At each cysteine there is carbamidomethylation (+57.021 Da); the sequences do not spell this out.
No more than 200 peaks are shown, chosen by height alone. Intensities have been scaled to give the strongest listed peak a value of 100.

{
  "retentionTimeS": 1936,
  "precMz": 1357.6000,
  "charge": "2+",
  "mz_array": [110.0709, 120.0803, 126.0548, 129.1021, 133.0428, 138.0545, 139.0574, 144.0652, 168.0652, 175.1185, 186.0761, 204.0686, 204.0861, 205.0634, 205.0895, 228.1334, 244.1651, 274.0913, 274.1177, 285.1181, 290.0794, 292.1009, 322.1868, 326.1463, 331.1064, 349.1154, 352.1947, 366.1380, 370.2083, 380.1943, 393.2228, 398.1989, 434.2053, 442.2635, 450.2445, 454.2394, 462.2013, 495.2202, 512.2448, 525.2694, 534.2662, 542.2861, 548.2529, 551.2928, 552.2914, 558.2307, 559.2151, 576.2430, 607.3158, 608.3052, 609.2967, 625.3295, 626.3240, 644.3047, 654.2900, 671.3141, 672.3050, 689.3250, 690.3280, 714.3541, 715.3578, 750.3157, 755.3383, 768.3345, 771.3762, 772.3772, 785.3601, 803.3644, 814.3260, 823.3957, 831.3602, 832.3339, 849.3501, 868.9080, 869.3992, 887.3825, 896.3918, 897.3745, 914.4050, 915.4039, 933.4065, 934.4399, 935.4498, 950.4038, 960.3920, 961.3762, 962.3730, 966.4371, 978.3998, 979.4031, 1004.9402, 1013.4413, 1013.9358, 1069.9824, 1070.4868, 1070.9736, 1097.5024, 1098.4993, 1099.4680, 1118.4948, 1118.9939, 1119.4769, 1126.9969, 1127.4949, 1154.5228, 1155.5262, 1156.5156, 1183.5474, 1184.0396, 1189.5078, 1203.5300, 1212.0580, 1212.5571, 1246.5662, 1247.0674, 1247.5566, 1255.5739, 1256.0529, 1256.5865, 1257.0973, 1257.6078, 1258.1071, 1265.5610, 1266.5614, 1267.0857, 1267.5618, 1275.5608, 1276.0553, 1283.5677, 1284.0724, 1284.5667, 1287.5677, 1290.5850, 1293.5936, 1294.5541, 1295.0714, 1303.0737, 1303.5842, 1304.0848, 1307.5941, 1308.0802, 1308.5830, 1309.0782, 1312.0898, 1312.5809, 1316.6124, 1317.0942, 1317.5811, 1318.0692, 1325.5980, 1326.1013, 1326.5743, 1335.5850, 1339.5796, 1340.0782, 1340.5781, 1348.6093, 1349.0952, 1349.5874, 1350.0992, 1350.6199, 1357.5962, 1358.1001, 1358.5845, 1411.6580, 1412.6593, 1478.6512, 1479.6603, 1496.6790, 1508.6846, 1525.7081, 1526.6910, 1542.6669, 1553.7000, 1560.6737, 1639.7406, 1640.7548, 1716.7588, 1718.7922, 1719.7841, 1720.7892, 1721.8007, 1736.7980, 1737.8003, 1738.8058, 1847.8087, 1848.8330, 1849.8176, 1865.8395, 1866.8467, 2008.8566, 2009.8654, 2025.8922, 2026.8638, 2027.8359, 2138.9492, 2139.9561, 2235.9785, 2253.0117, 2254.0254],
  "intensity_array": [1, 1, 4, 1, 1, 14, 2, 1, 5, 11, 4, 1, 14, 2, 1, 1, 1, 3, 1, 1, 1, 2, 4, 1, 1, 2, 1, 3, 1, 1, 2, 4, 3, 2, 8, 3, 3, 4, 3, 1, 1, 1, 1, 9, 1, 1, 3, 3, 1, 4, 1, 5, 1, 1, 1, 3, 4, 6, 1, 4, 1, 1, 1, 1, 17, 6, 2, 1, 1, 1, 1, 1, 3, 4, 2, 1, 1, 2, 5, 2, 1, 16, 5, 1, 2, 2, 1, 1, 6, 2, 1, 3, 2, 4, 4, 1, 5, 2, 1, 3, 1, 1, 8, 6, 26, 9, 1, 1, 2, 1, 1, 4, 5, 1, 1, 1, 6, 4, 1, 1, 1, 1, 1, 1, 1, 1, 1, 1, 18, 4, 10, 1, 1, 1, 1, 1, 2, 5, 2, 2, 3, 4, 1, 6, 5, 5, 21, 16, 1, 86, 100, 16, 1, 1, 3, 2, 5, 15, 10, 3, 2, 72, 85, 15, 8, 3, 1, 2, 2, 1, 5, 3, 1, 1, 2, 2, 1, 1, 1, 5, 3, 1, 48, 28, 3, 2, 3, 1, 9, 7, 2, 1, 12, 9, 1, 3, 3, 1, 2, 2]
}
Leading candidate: M[Oxidation]GSGLNLCEPNNKEGYYGYTGAFR (firm, 99%)
PTMs: oxidation on M1
Theoretical neutral mass: 2713.1901 Da
Error: -1.7 ppm
Protein match: Serotransferrin (TF, P02787)
Protein's organism: Homo sapiens
Neutral mass: 2713.185 Da
Stretches of unproven order: M1-G2
Assigned peaks:
imm(F): 120.0803
imm(C(cam)): 133.0428
y1: 175.1185
b2: 205.0634
internal-LN: 228.1334
b4-64: 285.1181
internal-CE: 290.0794
y2: 322.1868
internal-PNN: 326.1463
b4-18: 331.1064
b4: 349.1154
y3: 393.2228
a5: 434.2053
y4: 450.2445
internal-PNNK: 454.2394
b5: 462.2013
b6-64: 512.2448
y5-17: 534.2662
y5: 551.2928
y5+i: 552.2914
b6-18: 558.2307
b6-17: 559.2151
b6: 576.2430
b7-64: 625.3295
b7-18: 671.3141
b7-17: 672.3050
b7: 689.3250
b7+i: 690.3280
y6: 714.3541
y6+i: 715.3578
y7: 771.3762
y7+i: 772.3772
b8-64: 785.3601
b8-17: 832.3339
b8: 849.3501
y15^2: 868.9080
b9-64: 914.4050
b9-64+i: 915.4039
y8: 934.4399
y8+i: 935.4498
a9: 950.4038
b9-18: 960.3920
b9-17: 961.3762
b9-17+i: 962.3730
b9: 978.3998
b9+i: 979.4031
y17^2: 1013.4413
y17^2+i: 1013.9358
y18^2: 1069.9824
y18^2+i: 1070.4868
y9: 1097.5024
y9+i: 1098.4993
y19-17^2: 1118.4948
y19-17^2+i: 1118.9939
y19^2: 1126.9969
y19^2+i: 1127.4949
y10: 1154.5228
y10+i: 1155.5262
y20^2: 1183.5474
y20^2+i: 1184.0396
y21-17^2: 1203.5300
y21^2: 1212.0580
y21^2+i: 1212.5571
y22-18^2: 1246.5662
y22-18^2+i: 1247.0674
y22^2: 1255.5739
y11-18: 1265.5610
y11-18+i: 1266.5614
y11-18+2i: 1267.5618
y23-17^2: 1275.5608
y23-17^2+i: 1276.0553
y11: 1283.5677
y11+i: 1284.5667
prec-64^2: 1325.5980
prec-64^2+i: 1326.1013
prec-17^2: 1349.0952
prec-17^2+i: 1349.5874
prec-17^2+2i: 1350.0992
prec^2: 1357.5962
prec^2+i: 1358.1001
y12: 1411.6580
y12+i: 1412.6593
b14-64: 1496.6790
y13-17: 1508.6846
y13: 1525.7081
b14-18: 1542.6669
b15-64: 1553.7000
b14: 1560.6737
y14: 1639.7406
y14+i: 1640.7548
b16-64: 1716.7588
y15-18: 1718.7922
y15-17: 1719.7841
y15-17+i: 1720.7892
y15-17+2i: 1721.8007
y15: 1736.7980
y15+i: 1737.8003
y15+2i: 1738.8058
y16-17: 1848.8330
y16: 1865.8395
y16+i: 1866.8467
y17-17: 2008.8566
y17-17+i: 2009.8654
y18: 2138.9492
y18+i: 2139.9561
y19-17: 2235.9785
y19: 2253.0117
y19+i: 2254.0254

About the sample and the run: Sample organism: Homo sapiens. Conditions of this sample: material: urine; clinical group: healthy; extract: protein fraction (ultrafiltration retentate, digested); fraction: fraction 6; method: LC-MS/MS, Q Exactive. The technique used to fragment the peptides was HCD.